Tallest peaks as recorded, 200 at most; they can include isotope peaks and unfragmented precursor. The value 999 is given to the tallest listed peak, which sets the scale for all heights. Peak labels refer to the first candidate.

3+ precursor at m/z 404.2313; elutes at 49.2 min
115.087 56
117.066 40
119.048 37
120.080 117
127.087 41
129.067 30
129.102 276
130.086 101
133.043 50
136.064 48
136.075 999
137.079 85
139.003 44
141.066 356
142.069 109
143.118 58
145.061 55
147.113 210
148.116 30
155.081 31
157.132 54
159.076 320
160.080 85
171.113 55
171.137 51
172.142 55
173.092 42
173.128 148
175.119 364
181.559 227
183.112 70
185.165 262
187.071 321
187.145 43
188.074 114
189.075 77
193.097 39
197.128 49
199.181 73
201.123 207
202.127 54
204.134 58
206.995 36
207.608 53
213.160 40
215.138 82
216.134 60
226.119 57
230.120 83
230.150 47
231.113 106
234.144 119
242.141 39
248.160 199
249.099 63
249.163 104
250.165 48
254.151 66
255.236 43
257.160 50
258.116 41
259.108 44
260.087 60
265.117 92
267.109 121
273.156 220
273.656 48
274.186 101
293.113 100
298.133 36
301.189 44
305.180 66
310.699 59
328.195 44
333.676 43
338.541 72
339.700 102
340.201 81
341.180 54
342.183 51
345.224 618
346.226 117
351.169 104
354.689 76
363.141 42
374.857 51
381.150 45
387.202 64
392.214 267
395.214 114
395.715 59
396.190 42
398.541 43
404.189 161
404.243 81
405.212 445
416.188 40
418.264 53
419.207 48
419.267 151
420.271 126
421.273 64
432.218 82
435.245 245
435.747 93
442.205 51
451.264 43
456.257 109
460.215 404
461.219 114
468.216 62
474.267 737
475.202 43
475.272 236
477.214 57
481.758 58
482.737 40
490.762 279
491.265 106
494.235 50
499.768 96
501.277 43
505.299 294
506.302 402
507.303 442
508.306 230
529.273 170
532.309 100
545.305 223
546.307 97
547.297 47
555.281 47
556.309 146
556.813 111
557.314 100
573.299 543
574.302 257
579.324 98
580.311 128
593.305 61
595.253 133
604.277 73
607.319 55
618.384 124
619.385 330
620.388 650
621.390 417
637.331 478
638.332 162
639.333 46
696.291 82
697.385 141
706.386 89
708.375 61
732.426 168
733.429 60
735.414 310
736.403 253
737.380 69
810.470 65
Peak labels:
y1-H2O	129.102
y1-NH3	130.086
y1	147.113
y1+i	148.116
a2	185.165
b2	213.160
y2-H2O	216.134
y2	234.144
y3	305.180
y4	392.214
y8^2	435.245
y8^2+i	435.747
y9-H2O^2	490.762
y9-H2O^2+i	491.265
y9^2	499.768
y5	505.299
y10-H2O^2	547.297
y10^2	556.309
y10^2+i	556.813
y10^2+2i	557.314
b5	593.305
y6	618.384
b6	706.386
y7	732.426
y7+i	733.429
ID: VIEHNLLSASK
Assignment confidence: secure, 99%
PTMs: none | Molecular formula: C53H91N15O17 | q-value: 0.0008 | Species: Mus musculus | Stretches of unproven order: none

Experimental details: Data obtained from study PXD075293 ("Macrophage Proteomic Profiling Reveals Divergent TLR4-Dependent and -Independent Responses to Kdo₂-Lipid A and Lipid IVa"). Material from Mus musculus was analysed. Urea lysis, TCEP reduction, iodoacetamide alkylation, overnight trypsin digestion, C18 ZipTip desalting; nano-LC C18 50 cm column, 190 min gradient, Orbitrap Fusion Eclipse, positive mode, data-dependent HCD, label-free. Digest: trypsin. Frag. method: HCD.